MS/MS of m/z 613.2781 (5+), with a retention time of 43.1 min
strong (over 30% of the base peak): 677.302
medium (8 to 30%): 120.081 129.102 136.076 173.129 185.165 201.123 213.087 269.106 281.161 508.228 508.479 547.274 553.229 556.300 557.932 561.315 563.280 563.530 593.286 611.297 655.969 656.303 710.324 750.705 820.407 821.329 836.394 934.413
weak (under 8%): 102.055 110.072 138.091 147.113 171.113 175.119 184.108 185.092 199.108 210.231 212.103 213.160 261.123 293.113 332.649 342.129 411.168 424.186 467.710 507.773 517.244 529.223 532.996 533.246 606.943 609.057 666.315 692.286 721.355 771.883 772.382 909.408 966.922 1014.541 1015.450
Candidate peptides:
1. MHPYYEIVPDESIKEEGESDKEYM(+15.99)K - 0.90
PTMs: oxidation on M24 | Chemical formula: C134H200N30O48S2 | Monoisotopic mass: 3061.3573 Da | Share of listed intensity explained: 43% | Bonds covered: 10 of 24 | Protein's organism: Bacillus subtilis | Observed mass: 3061.354 Da
Assignments:
* 102.055 = imm. E
* 110.072 = imm. H
* 129.102 = y1-H2O
* 136.076 = imm. Y
* 147.113 = y1
* 269.106 = b2
* 342.129 = int. PDE
* 411.168 = b6²⁺
* 424.186 = int. PYY
* 467.710 = b7²⁺
* 517.244 = b8²⁺
* 529.223 = b4
* 553.229 = int. PYYE
* 611.297 = b15³⁺
* 666.315 = int. PYYEI
* 677.302 = y17³⁺
* 692.286 = b5
* 710.324 = y18³⁺
* 821.329 = b6
* 909.408 = y15²⁺
* 934.413 = b7
* 966.922 = y16²⁺
* 1015.450 = y17²⁺

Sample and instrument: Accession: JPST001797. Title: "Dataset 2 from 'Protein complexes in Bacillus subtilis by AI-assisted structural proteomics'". The sample was prepared from Bacillus subtilis subsp. subtilis str. 168. Sample conditions: strain: 168; material: cell debris (insoluble fraction); treatment: in-cell crosslinking with DSSO; fraction: SCX 17-21. Protein cleavage by trypsin. The mass spectrometer was Q Exactive HF.